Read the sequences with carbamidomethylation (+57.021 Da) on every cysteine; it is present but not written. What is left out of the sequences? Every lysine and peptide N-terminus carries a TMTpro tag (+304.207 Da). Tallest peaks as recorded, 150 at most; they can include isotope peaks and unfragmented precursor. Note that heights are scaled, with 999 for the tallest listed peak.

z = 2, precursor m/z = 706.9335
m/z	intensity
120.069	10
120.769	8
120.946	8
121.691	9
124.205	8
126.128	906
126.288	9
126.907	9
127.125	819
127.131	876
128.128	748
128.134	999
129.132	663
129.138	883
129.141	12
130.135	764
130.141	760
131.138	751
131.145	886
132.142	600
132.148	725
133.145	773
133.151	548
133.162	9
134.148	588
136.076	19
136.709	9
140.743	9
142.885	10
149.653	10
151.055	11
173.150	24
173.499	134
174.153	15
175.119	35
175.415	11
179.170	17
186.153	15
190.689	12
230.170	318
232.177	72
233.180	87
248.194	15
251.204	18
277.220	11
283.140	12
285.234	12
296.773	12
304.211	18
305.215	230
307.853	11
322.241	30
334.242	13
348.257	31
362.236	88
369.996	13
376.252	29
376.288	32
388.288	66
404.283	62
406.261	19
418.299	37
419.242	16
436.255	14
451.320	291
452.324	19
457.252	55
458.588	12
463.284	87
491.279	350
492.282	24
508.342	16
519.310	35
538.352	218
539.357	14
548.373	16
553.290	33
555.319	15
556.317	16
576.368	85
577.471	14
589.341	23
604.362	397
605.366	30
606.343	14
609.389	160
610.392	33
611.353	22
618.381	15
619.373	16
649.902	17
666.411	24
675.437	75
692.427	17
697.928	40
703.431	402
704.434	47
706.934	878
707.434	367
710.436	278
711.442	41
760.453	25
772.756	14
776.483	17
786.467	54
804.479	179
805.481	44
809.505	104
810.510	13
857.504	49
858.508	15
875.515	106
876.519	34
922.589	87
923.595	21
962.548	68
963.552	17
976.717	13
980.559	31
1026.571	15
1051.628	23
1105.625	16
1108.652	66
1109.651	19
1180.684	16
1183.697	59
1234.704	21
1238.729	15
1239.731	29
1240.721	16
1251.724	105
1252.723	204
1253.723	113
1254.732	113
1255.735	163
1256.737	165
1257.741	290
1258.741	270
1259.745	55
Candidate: GELVTASK, probability 99%
Modified residues: only the fixed ones
Calculated monoisotopic mass: 1411.8532 Da
Intensity explained: 83%
Backbone bonds with an ion: 7 of 7
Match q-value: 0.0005
Protein match: Alpha-adducin (Add1, Q63028)
Position in protein: 536-543
Measured neutral mass: 1411.852 Da
Marked peaks: 451.320 y1, 538.352 y2, 609.389 y3, 710.436 y4, 809.505 y5, 922.589 y6, 1051.628 y7, 362.236 b1, 491.279 b2, 604.362 b3, 703.431 b4, 804.479 b5, 875.515 b6, 962.548 b7, 692.427 y4-18, 786.467 b5-18, 857.504 b6-18, 334.242 a1, 463.284 a2, 576.368 a3, 675.437 a4, 776.483 a5, 697.928 precursor-18(2+), 706.934 precursor(2+), 305.215 intact tag, 126.128 reporter ion, 127.125 reporter ion, 127.131 reporter ion, 128.128 reporter ion, 128.134 reporter ion, 129.132 reporter ion, 129.138 reporter ion, 129.141 reporter ion, 130.135 reporter ion, 130.141 reporter ion, 131.138 reporter ion, 131.145 reporter ion, 132.142 reporter ion, 132.148 reporter ion, 133.145 reporter ion, 133.151 reporter ion, 134.148 reporter ion, 452.324 y1 13C, 492.282 b2 13C, 539.357 y2 13C, 605.366 b3 13C, 610.392 y3 13C, 704.434 b4 13C, 707.434 precursor(2+) 13C, 711.442 y4 13C, 805.481 b5 13C, 810.510 y5 13C, 858.508 b6-18 13C, 876.519 b6 13C, 923.595 y6 13C, 963.552 b7 13C

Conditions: The sample analysed here came from Rattus norvegicus. Experimental condition: material: whole brain. Protein digestion was performed with trypsin. These are HCD spectra acquired on Orbitrap Fusion.